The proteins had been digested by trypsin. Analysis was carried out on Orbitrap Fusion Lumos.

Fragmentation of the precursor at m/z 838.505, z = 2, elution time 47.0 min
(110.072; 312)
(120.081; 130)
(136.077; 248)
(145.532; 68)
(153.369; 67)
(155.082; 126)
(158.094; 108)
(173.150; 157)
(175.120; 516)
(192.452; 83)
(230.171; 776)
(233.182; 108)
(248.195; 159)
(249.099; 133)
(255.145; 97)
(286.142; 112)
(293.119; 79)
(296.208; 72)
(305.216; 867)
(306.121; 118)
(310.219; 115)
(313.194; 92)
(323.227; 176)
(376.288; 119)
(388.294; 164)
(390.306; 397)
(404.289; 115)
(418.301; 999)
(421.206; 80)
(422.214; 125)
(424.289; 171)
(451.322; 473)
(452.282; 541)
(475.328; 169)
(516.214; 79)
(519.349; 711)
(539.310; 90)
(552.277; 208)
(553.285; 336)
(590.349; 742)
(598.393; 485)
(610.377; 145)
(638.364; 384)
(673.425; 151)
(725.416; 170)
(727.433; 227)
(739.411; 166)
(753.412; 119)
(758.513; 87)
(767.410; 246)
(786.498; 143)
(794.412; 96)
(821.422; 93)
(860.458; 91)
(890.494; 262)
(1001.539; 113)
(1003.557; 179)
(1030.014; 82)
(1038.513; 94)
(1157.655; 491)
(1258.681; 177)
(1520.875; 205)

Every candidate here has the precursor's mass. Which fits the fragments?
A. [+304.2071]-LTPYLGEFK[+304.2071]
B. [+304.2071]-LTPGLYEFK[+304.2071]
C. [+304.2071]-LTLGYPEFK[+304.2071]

Answer: B

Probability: 99%
Peak labels:
| m/z | ion |
|---|---|
| 451.32 | y1 +K[+304.2071] |
| 598.39 | y2 +F |
| 727.43 | y3 +E |
| 890.49 | y4 +Y |
| 1157.66 | y7 +PGL |
| 418.30 | b1 +[+304.2071]-L |
| 519.35 | b2 +T |
| 673.43 | b4 +PG |
| 786.50 | b5 +L |
| 390.31 | a1 |
| 758.51 | a5 |
| 120.08 | immonium F |
| 136.08 | immonium Y |
| 305.22 | cleaved tag |